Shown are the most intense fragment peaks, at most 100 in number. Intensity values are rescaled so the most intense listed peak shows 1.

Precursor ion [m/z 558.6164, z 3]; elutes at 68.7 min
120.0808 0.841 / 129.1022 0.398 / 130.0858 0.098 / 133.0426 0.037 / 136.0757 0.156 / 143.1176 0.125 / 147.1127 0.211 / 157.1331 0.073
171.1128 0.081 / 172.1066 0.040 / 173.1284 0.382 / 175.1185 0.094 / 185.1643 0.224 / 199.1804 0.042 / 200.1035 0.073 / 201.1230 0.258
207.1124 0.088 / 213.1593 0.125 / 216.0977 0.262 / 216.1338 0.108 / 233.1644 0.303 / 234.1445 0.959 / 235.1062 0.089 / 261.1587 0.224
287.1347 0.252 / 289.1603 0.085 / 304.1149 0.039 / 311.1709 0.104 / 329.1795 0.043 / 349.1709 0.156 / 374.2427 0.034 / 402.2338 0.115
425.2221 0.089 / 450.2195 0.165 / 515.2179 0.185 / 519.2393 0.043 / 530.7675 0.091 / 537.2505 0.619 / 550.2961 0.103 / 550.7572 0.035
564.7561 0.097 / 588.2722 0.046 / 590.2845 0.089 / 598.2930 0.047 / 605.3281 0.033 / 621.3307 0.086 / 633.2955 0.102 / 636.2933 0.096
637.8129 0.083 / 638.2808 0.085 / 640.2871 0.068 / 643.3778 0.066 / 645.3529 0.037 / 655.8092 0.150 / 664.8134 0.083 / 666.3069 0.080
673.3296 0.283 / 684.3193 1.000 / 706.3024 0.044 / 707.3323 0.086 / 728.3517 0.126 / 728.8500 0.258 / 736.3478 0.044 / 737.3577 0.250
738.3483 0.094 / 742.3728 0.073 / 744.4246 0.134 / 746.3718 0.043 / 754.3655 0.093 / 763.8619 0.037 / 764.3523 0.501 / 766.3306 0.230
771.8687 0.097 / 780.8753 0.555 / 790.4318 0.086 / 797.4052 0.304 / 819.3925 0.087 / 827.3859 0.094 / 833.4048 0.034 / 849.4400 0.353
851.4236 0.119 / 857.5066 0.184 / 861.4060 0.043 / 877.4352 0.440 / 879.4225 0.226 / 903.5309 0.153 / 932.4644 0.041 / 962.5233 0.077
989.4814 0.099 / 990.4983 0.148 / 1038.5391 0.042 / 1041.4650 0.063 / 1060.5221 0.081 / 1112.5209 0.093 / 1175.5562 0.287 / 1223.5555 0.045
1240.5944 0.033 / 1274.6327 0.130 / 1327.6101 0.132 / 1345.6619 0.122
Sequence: ISQAVDAGIIFSTDSK, carrying a sodium ion in place of a proton (+21.982 Da) at an undetermined site
Match confidence: good
From protein: Uncharacterized protein (100118565, A0A7M6UW47) | Organism: Nasonia vitripennis | Precursor neutral mass: 1672.827 Da
Identified fragments:
120.0808,immonium F
129.1022,y1-H2O
130.0858,y1-NH3
143.1176,AV-CO internal
147.1127,y1
171.1128,AV internal
172.1066,QA-CO internal
173.1284,a2
200.1035,QA internal
201.1230,b2
207.1124,FS-CO internal
216.0977,SQ internal
216.1338,y2-H2O
233.1644,IF-CO internal
234.1445,y2
235.1062,FS internal
261.1587,IF internal
287.1347,SQA internal
304.1149,STD internal
311.1709,b3-H2O
329.1795,b3
349.1709,y3
374.2427,IIF internal
450.2195,y4
519.2393,y5-H2O
537.2505,y5
588.2722,y11++
636.2933,b6
637.8129,y12++
664.8134,y13-NH3++
666.3069,y6-H2O
673.3296,y13++
684.3193,y6
707.3323,b7
728.3517,y14-H2O++
728.8500,y14-NH3++
737.3577,y14++
764.3523,b8
771.8687,y15-H2O++
780.8753,y15++
797.4052,y7
849.4400,a9
877.4352,b9
1038.5391,y10
1175.5562,y11
1274.6327,y12
1345.6619,y13

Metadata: Species sampled: Nasonia vitripennis. Proteomic profiling of heads, legs and testes of Nasonia vitripennis males across four successive pupal stages (white, red-eyed white, bicolor, black nymph), with a focus on testis differentiation. Each tissue and stage was sampled as three independent pools of 64 wasps. The proteins were cleaved with trypsin. The measurements were made on Q Exactive HF.